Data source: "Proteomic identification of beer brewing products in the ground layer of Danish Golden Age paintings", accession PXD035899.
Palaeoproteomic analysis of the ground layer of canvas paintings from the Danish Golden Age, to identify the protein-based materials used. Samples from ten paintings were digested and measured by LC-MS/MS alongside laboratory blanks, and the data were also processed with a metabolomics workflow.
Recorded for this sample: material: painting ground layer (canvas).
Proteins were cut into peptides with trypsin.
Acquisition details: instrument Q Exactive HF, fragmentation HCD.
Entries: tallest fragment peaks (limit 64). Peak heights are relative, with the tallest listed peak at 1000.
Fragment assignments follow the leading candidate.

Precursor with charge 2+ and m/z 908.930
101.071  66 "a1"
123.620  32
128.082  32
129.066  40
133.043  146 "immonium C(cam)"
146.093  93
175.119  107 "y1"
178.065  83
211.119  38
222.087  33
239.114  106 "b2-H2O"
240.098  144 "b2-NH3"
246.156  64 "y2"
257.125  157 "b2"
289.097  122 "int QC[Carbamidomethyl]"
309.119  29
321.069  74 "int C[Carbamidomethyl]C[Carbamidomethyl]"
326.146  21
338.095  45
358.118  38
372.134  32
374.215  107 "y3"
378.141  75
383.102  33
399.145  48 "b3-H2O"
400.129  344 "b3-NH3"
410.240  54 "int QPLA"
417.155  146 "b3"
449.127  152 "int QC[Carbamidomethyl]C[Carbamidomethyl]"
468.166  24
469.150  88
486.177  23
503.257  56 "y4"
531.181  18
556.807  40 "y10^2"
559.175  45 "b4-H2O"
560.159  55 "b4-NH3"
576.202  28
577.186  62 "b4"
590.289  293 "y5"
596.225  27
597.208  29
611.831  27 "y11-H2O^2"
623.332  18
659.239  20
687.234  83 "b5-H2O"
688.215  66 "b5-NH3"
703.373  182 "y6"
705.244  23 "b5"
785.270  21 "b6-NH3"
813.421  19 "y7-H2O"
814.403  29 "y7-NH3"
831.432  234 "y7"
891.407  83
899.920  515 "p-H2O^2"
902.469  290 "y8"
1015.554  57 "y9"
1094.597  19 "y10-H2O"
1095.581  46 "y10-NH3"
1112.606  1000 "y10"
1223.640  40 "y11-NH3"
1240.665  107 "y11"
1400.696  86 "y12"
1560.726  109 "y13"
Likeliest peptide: QQC[Carbamidomethyl]C[Carbamidomethyl]QPLAQISEQAR
ID confidence: 99%
Elemental formula: C72H121N25O26S2
Theoretical neutral mass: 1815.8356 Da
Matched intensity: 84%
Bonds covered: 13 of 14
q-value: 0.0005
Measured neutral mass: 1815.845 Da